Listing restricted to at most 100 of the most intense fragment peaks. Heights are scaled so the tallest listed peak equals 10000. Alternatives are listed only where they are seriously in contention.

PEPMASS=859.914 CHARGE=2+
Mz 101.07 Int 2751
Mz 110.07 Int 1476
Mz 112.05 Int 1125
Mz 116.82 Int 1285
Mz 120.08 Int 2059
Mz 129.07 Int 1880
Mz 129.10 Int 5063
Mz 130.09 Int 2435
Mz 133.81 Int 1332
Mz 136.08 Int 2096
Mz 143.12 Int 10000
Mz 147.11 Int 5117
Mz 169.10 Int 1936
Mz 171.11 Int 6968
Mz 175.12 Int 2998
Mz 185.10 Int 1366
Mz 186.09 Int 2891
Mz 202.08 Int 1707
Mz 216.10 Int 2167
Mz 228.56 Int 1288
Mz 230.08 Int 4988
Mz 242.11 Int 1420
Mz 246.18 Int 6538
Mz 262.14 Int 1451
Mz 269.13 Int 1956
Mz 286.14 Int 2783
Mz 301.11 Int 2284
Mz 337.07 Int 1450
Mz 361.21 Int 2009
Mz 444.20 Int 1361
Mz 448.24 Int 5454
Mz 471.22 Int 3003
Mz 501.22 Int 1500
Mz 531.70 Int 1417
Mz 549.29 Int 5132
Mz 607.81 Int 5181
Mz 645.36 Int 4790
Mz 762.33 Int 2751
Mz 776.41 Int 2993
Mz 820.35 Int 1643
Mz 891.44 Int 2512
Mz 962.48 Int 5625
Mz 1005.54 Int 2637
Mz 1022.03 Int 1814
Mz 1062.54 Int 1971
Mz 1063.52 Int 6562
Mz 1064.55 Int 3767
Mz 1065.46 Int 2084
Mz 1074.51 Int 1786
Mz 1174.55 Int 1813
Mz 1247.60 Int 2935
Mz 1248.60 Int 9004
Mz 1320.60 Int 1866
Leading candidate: AVDNAGQTAN(+0.98)NITSDVK
ID confidence: 0.95
Theoretical neutral mass: 1717.8119 Da
Share of listed intensity explained: 61%
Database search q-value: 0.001
Taxon: Chlorella vulgaris
Precursor neutral mass: 1717.813 Da
Fragment annotation:
m/z 101.07: Imm-Q
m/z 129.07: AG internal
m/z 129.10: y1-H2O
m/z 130.09: y1-NH3
m/z 143.12: a2
m/z 147.11: y1
m/z 171.11: b2
m/z 186.09: NA internal
m/z 202.08: DN-CO internal
m/z 230.08: DN internal
m/z 246.18: y2
m/z 286.14: b3
m/z 301.11: DNA internal
m/z 361.21: y3
m/z 448.24: y4
m/z 471.22: b5
m/z 549.29: y5
m/z 776.41: y7
m/z 891.44: y8
m/z 962.48: y9
m/z 1063.52: y10
m/z 1174.55: y11-NH3
m/z 1248.60: y12

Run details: The sample originates from Chlorella vulgaris. Proteins were digested with trypsin. Which instrument and fragmentation? Q Exactive and HCD.